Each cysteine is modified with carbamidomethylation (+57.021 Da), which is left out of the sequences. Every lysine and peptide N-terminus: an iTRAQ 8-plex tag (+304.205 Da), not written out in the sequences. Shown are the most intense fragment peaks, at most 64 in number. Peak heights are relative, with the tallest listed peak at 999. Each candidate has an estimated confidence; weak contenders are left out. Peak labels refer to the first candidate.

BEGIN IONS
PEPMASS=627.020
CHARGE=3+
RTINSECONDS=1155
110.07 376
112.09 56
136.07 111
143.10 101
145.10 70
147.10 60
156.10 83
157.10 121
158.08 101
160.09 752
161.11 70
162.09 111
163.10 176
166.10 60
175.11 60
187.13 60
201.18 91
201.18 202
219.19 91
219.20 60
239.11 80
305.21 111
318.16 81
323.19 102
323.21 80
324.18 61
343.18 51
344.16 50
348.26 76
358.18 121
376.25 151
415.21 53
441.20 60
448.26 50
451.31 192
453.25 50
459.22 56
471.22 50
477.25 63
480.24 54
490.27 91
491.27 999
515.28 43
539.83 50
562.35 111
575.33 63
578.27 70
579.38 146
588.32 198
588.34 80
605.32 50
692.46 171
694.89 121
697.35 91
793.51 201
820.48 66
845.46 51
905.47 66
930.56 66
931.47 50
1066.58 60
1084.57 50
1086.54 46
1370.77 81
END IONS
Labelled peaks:
451.31 y1
579.38 y2
692.46 y3
793.51 y4
930.56 y5
694.89 y9(2+)
376.25 b1
491.27 b2
588.32 b3
1086.54 b7
562.35 y2-NH3
1370.77 y9-H2O
931.47 b6-H2O
348.26 a1
358.18 internal PPY
453.25 internal THTI
459.22 internal PPYT
110.07 H immonium
136.07 Y immonium
305.21 intact tag
Shortlist:
  ADPPYTHTIQK	high
Bond coverage: 8 of 10 | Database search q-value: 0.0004

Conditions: Organism: Mus musculus. The sample: material: cultured fibroblast cells; time: 24 h treatment; medium: DMEM with 10% fetal bovine serum; mixed in run: normal NIH-3T3 and Ras-transformed NIH-3T3 cells treated with vehicle (DMSO), geldanamycin, PU-H71 or pochoxime A. Digestion: trypsin. For these measurements the instrument was TripleTOF 5600.